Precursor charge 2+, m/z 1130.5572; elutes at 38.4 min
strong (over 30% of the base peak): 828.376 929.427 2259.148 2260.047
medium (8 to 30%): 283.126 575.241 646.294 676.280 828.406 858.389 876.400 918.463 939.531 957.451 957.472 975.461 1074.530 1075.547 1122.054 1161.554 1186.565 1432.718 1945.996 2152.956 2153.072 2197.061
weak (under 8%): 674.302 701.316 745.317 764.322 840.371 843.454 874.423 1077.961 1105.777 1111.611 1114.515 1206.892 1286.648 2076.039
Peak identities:
m/z 828.376: y7
m/z 929.427: y8
m/z 858.389: b9-18
m/z 975.461: b10
m/z 1074.530: b11
m/z 676.280: b7
m/z 957.451: b10-18
m/z 575.241: y4
m/z 1161.554: b12
m/z 283.126: y2
m/z 1186.565: y11
m/z 1432.718: b15
m/z 876.400: b9
m/z 674.302: y5
Peptide candidates: {"EVTSDSGSIVVSGLTPGVEYTY": "probable, 90%"}
Monoisotopic mass: 2259.0794 Da | Precursor error: +9.0 ppm | Backbone bonds with an ion: 10 of 21 | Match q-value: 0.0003 | Observed mass: 2259.100 Da | Cleavage: one end was not made by the enzyme | Order not shown by the fragments: E1-G7, S8-I9, G13-L14, P16-G17, E19-Y20, T21-Y22

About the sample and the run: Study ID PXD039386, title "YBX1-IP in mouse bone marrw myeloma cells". Sampled organism(s): Mus musculus. Recorded for this sample: material: bone marrow myeloma cells; treatment: immunoprecipitation with anti-YBX1 antibody; extract: YBX1 immunoprecipitate, in-gel trypsin digest. The proteins were cleaved with trypsin. Which instrument and fragmentation? Q Exactive HF and CID.